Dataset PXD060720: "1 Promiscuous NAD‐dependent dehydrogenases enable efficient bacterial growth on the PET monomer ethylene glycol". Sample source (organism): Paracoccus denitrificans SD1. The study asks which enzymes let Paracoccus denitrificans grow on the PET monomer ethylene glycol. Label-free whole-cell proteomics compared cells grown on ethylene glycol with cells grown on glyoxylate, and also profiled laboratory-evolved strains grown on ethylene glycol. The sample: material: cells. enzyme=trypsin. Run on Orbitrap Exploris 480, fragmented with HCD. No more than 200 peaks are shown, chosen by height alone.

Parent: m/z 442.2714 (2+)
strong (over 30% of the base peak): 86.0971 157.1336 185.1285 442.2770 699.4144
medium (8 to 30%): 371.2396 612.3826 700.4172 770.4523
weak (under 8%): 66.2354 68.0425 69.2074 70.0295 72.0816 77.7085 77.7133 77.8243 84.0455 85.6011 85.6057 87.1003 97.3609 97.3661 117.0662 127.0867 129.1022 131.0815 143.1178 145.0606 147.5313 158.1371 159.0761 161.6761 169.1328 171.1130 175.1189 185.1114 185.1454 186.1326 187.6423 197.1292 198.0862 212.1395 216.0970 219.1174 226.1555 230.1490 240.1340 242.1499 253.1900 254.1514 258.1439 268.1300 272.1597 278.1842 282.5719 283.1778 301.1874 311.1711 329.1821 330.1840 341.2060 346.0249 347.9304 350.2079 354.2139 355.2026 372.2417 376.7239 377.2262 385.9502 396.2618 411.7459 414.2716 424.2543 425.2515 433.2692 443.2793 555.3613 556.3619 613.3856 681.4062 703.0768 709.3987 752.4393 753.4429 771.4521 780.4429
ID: LASGIAPVR
How sure: 99%
Next best: none found
Formula: C39H70N12O11
Precursor error: -0.5 ppm
Matched intensity: 85%
Bond coverage: 6 of 8
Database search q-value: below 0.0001
Protein's organism: Paracoccus denitrificans
Neutral mass: 882.528 Da
Order taken from the database: I5-A6, P7-V8
Matched peaks:
  86.0971 immonium L/I
  699.4144 y7
  157.1336 a2
  185.1285 b2
  612.3826 y6
  700.4172 y7 iso1
  371.2396 y3
  770.4523 y8
  555.3613 y5
  175.1189 y1
  376.7239 y8-H2O 2+
  258.1439 SGI internal
  771.4521 y8 iso1
  354.2139 y3-NH3
  329.1821 b4
  341.2060 y7-H2O 2+
  613.3856 y6 iso1
  311.1711 b4-H2O
  240.1340 SGI-H2O internal
  272.1597 b3
  87.1003 immonium L/I iso1
  159.0761 AS internal
  372.2417 y3 iso1
  433.2692 prec-H2O 2+
  752.4393 y8-H2O
  158.1371 a2 iso1
  301.1874 a4
  278.1842 y5 2+
  681.4062 y7-H2O
  556.3619 y5 iso1
  425.2515 y4-NH3
  377.2262 y8-H2O 2+ iso1
  186.1326 b2 iso1
  145.0606 SG internal
  143.1178 GI-CO internal
  197.1292 PV internal
  117.0662 SG-CO internal
  424.2543 b5-H2O
  198.0862 ASG-H2O internal
  330.1840 b4 iso1
  72.0816 immonium V
  131.0815 AS-CO internal
  216.0970 ASG internal
  753.4429 y8-H2O iso1
  171.1130 GI internal
  242.1499 GIA internal
  169.1328 PV-CO internal
  350.2079 y7 2+
  254.1514 b3-H2O